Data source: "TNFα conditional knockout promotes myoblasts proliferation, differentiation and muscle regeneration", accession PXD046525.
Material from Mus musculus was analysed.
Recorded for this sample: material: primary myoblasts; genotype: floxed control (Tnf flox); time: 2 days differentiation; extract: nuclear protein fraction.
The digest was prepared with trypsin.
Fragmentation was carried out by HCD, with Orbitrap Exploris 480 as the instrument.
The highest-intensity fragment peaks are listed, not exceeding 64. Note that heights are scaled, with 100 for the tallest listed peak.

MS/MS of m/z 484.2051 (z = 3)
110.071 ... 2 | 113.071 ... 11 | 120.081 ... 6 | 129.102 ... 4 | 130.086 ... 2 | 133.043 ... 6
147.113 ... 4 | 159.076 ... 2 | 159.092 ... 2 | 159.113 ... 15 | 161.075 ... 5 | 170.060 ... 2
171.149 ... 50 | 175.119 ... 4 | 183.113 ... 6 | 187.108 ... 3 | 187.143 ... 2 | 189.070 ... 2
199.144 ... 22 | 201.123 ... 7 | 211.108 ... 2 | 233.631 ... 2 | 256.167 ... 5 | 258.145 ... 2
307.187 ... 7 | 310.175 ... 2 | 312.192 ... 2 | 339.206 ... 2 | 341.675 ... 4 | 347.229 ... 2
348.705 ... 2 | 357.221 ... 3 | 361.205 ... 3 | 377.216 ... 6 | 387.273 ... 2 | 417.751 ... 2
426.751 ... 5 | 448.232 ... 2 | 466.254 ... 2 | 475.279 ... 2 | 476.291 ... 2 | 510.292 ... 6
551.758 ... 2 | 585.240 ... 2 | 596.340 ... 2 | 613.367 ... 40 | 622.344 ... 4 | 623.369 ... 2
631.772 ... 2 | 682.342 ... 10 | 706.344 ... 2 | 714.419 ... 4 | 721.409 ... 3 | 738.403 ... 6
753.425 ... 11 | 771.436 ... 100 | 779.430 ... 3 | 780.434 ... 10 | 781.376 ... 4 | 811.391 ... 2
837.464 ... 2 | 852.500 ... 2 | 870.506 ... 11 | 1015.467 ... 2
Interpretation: GMC[+57.0215]SGFEPHSWR [90%]
Modifications: carbamidomethylation on C3
Chemical formula: C62H87N19O18S2
Monoisotopic mass: 1449.5918 Da
Precursor mass error: +1.2 ppm
Matched intensity: 11%
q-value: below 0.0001
Source protein: LIM and cysteine-rich domains protein 1 (Lmcd1, Q8VEE1)
Location: 33-44
Residues the ladder does not order: G1-M2, G5-F6, P8-H9, S10-W11
Identified fragments: [(110.071, "immonium H"), (120.081, "immonium F"), (133.043, "immonium C(cam)"), (159.092, "immonium W"), (161.075, "a2"), (175.119, "y1"), (189.070, "b2"), (341.675, "y5^2"), (448.232, "y3"), (551.758, "y9^2"), (631.772, "y10^2"), (682.342, "y5"), (811.391, "y6"), (1015.467, "y8")]